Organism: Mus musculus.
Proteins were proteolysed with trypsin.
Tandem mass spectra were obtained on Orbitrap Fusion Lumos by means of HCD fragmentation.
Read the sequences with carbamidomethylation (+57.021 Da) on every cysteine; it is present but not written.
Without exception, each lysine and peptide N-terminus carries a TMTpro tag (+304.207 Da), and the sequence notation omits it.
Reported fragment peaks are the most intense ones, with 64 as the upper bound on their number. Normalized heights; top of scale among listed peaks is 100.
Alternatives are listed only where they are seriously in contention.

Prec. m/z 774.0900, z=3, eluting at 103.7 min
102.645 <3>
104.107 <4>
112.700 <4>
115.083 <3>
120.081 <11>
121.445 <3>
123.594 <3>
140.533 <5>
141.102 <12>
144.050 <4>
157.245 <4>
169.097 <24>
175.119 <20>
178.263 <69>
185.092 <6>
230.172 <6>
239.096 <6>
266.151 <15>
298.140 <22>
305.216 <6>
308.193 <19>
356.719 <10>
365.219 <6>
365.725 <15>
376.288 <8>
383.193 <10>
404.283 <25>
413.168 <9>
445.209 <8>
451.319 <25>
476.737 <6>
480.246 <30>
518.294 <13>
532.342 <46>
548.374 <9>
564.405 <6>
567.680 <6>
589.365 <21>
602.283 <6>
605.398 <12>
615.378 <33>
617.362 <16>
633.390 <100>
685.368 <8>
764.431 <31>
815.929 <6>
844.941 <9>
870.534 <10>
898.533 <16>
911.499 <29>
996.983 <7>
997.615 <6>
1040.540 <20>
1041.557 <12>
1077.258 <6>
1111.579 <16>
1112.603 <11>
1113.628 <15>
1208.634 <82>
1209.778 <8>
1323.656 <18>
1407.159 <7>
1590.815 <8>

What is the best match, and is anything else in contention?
{"VQTPPAVDPAEFFVLTER": "confident, 99%"}

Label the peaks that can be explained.
175.119 [y(1)], 518.294 [y(4)], 617.362 [y(5)], 764.431 [y(6)], 911.499 [y(7)], 1040.540 [y(8)], 1111.579 [y(9)], 1208.634 [y(10)], 1323.656 [y(11)], 1590.815 [y(14)], 404.283 [b(1)], 532.342 [b(2)], 633.390 [b(3)], 898.533 [b(6)], 615.378 [b(3)-18], 376.288 [a(1)], 605.398 [a(3)], 870.534 [a(6)], 141.102 [int(PA-28)], 169.097 [int(PA)], 266.151 [int(PPA)], 298.140 [int(PAE)], 365.219 [int(PPAV)], 383.193 [int(PAVD)], 413.168 [int(DPAE)], 445.209 [int(PAEF)], 480.246 [int(PPAVD)], 120.081 [F immonium], 305.216 [intact tag]

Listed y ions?
y1, y4, y5, y6, y7, y8, y9, y10, y11 and y14.

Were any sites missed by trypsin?
No missed sites.

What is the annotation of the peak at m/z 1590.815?
Assignment for m/z 1590.815: y(14), i.e. the last 14 residues (PAVDPAEFFVLTER), charge 1+.

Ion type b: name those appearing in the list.
b1, b2, b3 and b6.